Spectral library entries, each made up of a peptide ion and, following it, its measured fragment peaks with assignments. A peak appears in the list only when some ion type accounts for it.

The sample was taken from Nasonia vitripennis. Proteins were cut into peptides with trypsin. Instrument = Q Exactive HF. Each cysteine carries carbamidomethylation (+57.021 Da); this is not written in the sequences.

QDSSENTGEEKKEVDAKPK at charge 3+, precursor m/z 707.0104
m/z=226.083 | height=59 | label=b2-H2O
m/z=226.156 | height=203 | label=y2-H2O
m/z=227.066 | height=85 | label=b2-NH3
m/z=244.093 | height=245 | label=b2
m/z=244.165 | height=844 | label=y2
m/z=443.298 | height=226 | label=y4
m/z=558.323 | height=65 | label=y5
m/z=657.405 | height=81 | label=y6
m/z=679.372 | height=102 | label=y12++
m/z=701.005 | height=593 | label=p-H2O+++
m/z=701.336 | height=1000 | label=p-NH3+++
m/z=729.892 | height=92 | label=y13++
m/z=786.438 | height=66 | label=y7
m/z=786.921 | height=388 | label=y14++
m/z=829.861 | height=107 | label=b15-H2O++
m/z=851.448 | height=97 | label=y15++
m/z=865.886 | height=73 | label=b16-NH3++
m/z=894.956 | height=93 | label=y16++
m/z=929.440 | height=101 | label=b17-H2O++
m/z=929.925 | height=107 | label=b17-NH3++
m/z=938.474 | height=347 | label=y17++
ID confidence: high

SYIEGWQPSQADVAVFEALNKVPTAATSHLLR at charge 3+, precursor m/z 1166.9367
m/z=243.133 | height=53 | label=internal IE
m/z=244.107 | height=37 | label=internal GW
m/z=251.102 | height=164 | label=b2
m/z=300.155 | height=49 | label=internal IEG
m/z=315.144 | height=53 | label=internal WQ
m/z=355.139 | height=29 | label=internal EGW-H2O
m/z=364.187 | height=89 | label=b3
m/z=372.166 | height=38 | label=internal GWQ
m/z=373.149 | height=36 | label=internal EGW
m/z=475.216 | height=29 | label=b4-H2O
m/z=493.228 | height=65 | label=b4
m/z=499.213 | height=34 | label=internal PSQAD
m/z=501.208 | height=49 | label=internal EGWQ
m/z=522.255 | height=30 | label=a5
m/z=532.239 | height=65 | label=b5-H2O
m/z=550.250 | height=62 | label=b5
m/z=708.334 | height=103 | label=a6
m/z=718.318 | height=62 | label=b6-H2O
m/z=736.329 | height=119 | label=b6
m/z=797.473 | height=30 | label=y7
m/z=846.375 | height=35 | label=b7-H2O
m/z=864.387 | height=97 | label=b7
m/z=1019.585 | height=34 | label=y19++
m/z=1066.600 | height=552 | label=y10
m/z=1126.632 | height=32 | label=y21++
m/z=1162.147 | height=51 | label=y22++
m/z=1269.688 | height=48 | label=y24++
m/z=1293.774 | height=43 | label=y12
m/z=1309.215 | height=33 | label=y25-H2O++
m/z=1309.705 | height=101 | label=y25-NH3++
m/z=1318.208 | height=1000 | label=y25++
m/z=1373.237 | height=56 | label=y26-H2O++
m/z=1373.726 | height=257 | label=y26-NH3++
m/z=1382.255 | height=85 | label=y26++
m/z=1407.804 | height=78 | label=y13
m/z=1475.278 | height=42 | label=y27++
m/z=1503.787 | height=105 | label=y28++
m/z=1520.903 | height=41 | label=y14
m/z=1559.793 | height=30 | label=y29-NH3++
m/z=1568.305 | height=39 | label=y29++
m/z=1568.804 | height=84 | label=y29++ 13C
m/z=1591.935 | height=52 | label=y15
m/z=1720.972 | height=41 | label=y16
m/z=1868.049 | height=66 | label=y17
m/z=2038.158 | height=29 | label=y19
ID confidence: high

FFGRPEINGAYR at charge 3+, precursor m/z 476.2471
m/z=102.055 | height=43 | label=imm E
m/z=120.081 | height=1000 | label=imm F
m/z=136.075 | height=144 | label=imm Y
m/z=175.119 | height=134 | label=y1
m/z=200.139 | height=137 | label=internal IN-CO
m/z=214.129 | height=23 | label=internal GR
m/z=228.134 | height=75 | label=internal IN
m/z=267.148 | height=162 | label=a2
m/z=460.231 | height=22 | label=y8++
m/z=466.239 | height=51 | label=y4
m/z=566.795 | height=407 | label=y10++
m/z=580.280 | height=69 | label=y5
m/z=631.811 | height=29 | label=y11-NH3++
m/z=640.330 | height=359 | label=y11++
m/z=693.359 | height=27 | label=y6
m/z=734.360 | height=72 | label=b6
m/z=919.455 | height=120 | label=y8
ID confidence: high

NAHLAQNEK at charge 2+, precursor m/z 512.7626
m/z=84.081 | height=479 | label=imm K-NH3
m/z=87.056 | height=72 | label=a1
m/z=102.055 | height=64 | label=imm E
m/z=110.072 | height=808 | label=imm H
m/z=129.103 | height=446 | label=y1-H2O
m/z=130.086 | height=111 | label=y1-NH3
m/z=147.113 | height=333 | label=y1
m/z=158.092 | height=280 | label=a2
m/z=186.086 | height=77 | label=b2
m/z=209.102 | height=101 | label=internal AH
m/z=223.154 | height=70 | label=internal HL-CO
m/z=251.149 | height=236 | label=internal HL
m/z=258.145 | height=78 | label=y2-H2O
m/z=305.135 | height=241 | label=b3-H2O
m/z=306.118 | height=115 | label=b3-NH3
m/z=322.185 | height=64 | label=internal AHL
m/z=323.147 | height=535 | label=b3
m/z=390.200 | height=95 | label=y3
m/z=420.222 | height=1000 | label=y7++
m/z=436.227 | height=201 | label=b4
m/z=455.738 | height=120 | label=y8++
m/z=504.252 | height=230 | label=p-NH3++
m/z=518.257 | height=67 | label=y4
m/z=589.296 | height=699 | label=y5
m/z=635.326 | height=84 | label=b6
m/z=702.376 | height=655 | label=y6
m/z=839.430 | height=257 | label=y7
ID confidence: high